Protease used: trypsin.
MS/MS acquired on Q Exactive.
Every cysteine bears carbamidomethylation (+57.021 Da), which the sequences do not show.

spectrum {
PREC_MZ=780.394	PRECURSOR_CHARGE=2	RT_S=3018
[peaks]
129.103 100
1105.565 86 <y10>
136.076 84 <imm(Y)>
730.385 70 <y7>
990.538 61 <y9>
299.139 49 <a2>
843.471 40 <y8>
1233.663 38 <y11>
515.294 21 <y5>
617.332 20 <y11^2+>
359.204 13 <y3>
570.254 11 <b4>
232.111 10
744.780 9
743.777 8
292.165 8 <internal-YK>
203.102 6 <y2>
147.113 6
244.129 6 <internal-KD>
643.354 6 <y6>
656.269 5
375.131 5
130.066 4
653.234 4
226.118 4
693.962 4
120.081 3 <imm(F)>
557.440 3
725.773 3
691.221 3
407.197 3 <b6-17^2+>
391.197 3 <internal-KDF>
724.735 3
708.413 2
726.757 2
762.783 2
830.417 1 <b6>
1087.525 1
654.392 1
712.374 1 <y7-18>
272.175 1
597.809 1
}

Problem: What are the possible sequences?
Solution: YYKDFLSQGVRPS 99%

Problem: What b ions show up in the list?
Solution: b4 and b6.